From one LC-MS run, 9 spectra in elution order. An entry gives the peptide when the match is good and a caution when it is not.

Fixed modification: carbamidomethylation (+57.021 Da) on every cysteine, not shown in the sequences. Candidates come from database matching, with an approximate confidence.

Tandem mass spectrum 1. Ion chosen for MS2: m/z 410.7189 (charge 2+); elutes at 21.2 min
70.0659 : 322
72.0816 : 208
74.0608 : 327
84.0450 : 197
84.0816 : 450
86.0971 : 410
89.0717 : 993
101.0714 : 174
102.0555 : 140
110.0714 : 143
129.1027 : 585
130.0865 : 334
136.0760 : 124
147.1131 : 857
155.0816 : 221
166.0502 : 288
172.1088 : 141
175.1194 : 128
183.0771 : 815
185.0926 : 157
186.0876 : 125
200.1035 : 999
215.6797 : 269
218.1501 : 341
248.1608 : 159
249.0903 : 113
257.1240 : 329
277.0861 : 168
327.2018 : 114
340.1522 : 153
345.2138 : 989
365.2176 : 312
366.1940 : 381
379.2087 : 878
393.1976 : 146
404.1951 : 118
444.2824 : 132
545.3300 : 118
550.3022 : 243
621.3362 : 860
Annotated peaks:
y1	147.11
y2	218.15
y3	365.22
y5	550.30
y6	621.34
b2	200.10
y1-H2O	129.10
y1-NH3	130.09
b2-NH3	183.08
a2	172.11
int(QAG)	257.12
int(AGQF)	404.20
imm. Q-NH3	84.05
imm. K-NH3	84.08
imm. Q	101.07
Call: AQAGQFAK
ID confidence: fairly confident
Modified residues: none
Elemental formula: C36H57N11O11
Explained intensity: 48%

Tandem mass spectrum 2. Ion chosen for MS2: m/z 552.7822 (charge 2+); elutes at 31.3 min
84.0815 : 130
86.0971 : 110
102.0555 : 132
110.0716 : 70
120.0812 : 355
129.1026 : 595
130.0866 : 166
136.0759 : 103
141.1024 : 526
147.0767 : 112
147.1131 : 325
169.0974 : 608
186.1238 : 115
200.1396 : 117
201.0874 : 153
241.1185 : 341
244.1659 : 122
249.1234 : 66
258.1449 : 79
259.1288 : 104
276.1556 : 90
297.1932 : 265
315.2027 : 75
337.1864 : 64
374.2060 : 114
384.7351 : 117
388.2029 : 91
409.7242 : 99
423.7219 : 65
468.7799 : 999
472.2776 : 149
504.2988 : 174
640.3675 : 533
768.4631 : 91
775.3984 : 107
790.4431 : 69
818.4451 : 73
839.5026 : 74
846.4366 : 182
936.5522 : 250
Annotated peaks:
y1	147.11
y2	276.16
y1-H2O	129.10
y1-NH3	130.09
y2-H2O	258.14
y2-NH3	259.13
imm. K-NH3	84.08
imm. L/I	86.10
imm. E	102.06
Call: QDGKLSAEEK
ID confidence: tentative

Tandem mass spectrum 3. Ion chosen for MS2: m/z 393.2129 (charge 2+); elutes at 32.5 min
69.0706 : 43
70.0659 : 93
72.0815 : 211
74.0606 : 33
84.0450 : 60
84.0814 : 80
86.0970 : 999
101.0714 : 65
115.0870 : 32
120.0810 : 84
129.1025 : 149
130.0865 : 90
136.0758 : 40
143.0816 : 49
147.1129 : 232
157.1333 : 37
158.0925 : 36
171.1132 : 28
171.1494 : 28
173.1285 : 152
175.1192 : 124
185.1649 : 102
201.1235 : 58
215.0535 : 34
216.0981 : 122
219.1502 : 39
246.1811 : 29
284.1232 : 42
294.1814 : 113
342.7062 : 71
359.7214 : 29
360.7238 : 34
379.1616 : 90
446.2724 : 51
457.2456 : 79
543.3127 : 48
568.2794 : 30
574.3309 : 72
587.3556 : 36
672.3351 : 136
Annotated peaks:
y1	147.11
y2	294.18
y3	457.25
y6	672.34
b2	171.11
y1-H2O	129.10
y1-NH3	130.09
int(GTG)	216.10
int(GTGY)	379.16
imm. T	74.06
imm. K-NH3	84.08
imm. L/I	86.10
imm. F	120.08
imm. Y	136.08
Call: LGTGYFK
ID confidence: fairly confident
Modified residues: none
Elemental formula: C38H56N8O10
Explained intensity: 59%

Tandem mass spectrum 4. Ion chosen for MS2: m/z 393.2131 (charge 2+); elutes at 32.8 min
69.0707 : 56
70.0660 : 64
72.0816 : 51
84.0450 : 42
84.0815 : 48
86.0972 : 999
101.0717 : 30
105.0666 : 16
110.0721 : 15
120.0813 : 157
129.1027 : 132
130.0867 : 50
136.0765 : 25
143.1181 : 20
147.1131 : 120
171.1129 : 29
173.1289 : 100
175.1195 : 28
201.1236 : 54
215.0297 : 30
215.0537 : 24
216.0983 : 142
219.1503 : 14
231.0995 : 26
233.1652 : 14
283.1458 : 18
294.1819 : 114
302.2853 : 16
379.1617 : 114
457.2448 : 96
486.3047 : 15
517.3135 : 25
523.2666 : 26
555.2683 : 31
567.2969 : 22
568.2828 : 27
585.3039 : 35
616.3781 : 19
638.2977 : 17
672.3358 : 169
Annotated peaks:
y1	147.11
y2	294.18
y3	457.24
y6	672.34
b2	171.11
y1-H2O	129.10
y1-NH3	130.09
a2	143.12
int(GTG)	216.10
int(GTGY)	379.16
imm. K-NH3	84.08
imm. L/I	86.10
imm. F	120.08
imm. Y	136.08
Call: LGTGYFK
ID confidence: leaning

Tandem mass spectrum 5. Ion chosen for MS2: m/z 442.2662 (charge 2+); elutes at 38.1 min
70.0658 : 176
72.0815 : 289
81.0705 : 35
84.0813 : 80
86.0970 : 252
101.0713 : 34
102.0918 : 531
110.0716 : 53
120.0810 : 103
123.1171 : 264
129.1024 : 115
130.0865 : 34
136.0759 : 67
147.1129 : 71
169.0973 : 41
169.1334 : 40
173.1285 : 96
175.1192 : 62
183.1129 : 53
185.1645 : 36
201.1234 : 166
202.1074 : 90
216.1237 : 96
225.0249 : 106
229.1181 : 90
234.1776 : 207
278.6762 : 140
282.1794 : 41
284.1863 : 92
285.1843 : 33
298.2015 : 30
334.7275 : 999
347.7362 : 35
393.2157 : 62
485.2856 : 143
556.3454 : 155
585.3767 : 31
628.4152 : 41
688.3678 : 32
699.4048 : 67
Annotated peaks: -
Call: no reliable match

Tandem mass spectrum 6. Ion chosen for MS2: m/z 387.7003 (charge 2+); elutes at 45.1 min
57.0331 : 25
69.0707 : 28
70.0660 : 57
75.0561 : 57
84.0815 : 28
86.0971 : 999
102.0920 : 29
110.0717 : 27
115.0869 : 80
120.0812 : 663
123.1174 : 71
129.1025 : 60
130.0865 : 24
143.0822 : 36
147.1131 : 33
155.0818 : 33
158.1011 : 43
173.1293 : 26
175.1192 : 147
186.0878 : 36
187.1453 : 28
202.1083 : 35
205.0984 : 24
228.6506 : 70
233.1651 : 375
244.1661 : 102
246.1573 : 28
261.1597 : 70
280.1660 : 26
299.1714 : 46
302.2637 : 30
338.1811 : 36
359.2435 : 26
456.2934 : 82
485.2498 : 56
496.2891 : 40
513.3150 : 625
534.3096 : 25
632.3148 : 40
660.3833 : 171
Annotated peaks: -
Call: no confident match

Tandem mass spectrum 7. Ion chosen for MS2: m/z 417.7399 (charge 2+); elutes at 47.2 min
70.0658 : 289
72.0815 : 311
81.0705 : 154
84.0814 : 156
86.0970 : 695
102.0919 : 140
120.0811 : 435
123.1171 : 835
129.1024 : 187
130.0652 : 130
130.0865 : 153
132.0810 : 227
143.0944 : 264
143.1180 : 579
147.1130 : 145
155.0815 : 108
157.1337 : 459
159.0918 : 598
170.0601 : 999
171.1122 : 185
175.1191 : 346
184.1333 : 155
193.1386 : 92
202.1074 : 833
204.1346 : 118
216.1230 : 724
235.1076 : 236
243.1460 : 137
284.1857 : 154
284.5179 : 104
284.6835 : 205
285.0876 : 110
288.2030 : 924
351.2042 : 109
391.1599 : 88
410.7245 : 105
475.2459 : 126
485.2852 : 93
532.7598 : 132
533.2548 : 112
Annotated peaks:
y1	147.11
y2	204.13
y3	351.20
b2	171.11
y1-H2O	129.10
y1-NH3	130.09
a2	143.12
imm. V	72.08
imm. K-NH3	84.08
imm. L/I	86.10
imm. F	120.08
Call: AVEALFGK
ID confidence: tentative

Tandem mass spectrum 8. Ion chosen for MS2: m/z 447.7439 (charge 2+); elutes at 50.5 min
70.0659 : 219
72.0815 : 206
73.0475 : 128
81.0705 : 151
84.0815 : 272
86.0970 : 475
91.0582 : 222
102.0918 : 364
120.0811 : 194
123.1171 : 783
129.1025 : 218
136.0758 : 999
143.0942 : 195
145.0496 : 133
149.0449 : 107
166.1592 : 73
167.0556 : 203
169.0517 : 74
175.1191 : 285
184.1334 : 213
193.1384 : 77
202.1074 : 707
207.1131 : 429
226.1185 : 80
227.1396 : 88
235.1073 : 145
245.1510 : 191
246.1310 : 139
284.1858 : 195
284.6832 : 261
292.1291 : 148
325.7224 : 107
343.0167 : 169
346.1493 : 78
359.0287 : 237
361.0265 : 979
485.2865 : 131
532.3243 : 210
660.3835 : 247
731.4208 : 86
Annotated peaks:
y1	175.12
y4	532.32
y6	660.38
y7	731.42
b2	235.11
b3	292.13
a2	207.11
int(GAP)	226.12
imm. P	70.07
imm. L/I	86.10
imm. F	120.08
imm. Y	136.08
Call: YAGAPFLR
ID confidence: leaning

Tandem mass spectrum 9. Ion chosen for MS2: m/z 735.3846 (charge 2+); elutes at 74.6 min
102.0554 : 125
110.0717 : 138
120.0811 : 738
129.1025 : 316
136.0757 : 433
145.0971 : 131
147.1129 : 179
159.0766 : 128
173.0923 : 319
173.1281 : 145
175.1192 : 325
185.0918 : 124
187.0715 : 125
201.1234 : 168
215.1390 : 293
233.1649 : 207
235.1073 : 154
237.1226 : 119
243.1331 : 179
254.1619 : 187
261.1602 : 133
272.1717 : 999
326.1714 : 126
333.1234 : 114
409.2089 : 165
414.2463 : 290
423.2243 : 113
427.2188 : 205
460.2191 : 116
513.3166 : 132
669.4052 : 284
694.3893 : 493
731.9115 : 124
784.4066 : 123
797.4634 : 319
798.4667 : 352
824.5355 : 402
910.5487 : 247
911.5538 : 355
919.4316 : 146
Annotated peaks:
y1	175.12
y2	272.17
y6	694.39
b2	261.16
y2-H2O	254.16
a2	233.16
int(PID)	326.17
int(PPID)	423.22
imm. E	102.06
imm. F	120.08
Call: LFEDTGLPPIDPR
ID confidence: tentative

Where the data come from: Cleavage enzyme: trypsin. Measured on Q Exactive HF-X (HCD).